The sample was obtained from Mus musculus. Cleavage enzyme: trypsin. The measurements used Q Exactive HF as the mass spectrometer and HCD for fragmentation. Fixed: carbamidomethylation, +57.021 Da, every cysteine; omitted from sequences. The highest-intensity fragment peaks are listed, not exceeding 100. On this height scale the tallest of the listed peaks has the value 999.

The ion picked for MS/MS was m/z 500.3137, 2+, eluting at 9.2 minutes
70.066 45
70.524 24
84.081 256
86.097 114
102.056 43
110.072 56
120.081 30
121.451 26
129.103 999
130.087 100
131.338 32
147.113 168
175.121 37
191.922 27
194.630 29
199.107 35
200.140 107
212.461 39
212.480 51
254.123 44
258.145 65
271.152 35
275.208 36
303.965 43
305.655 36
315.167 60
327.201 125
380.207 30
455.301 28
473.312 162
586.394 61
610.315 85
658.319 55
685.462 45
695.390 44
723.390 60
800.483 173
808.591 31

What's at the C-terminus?
It is lysine (K).

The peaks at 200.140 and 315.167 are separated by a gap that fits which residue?
Here the gap is 115.027, a match for aspartate (D) with its residue mass of 115.027.

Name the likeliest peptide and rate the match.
{"AKDVLPTKK": "99%"}

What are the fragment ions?
147.113: y(1) | 275.208: y(2) | 473.312: y(4) | 586.394: y(5) | 685.462: y(6) | 800.483: y(7) | 200.140: b(2) | 315.167: b(3) | 129.103: y(1)-18 | 130.087: y(1)-17 | 455.301: y(4)-18 | 199.107: b(4)-17^2+ | 327.201: int(PTK) | 70.066: immonium P | 84.081: immonium K-17 | 86.097: immonium L/I

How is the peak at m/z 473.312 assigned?
Ion: y(4). m/z: 473.312. Corresponds to the last 4 residues (PTKK), charge 1+.

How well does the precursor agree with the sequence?
Calculated m/z: 500.3135; error: +0.4 ppm.

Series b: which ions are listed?
b2 and b3.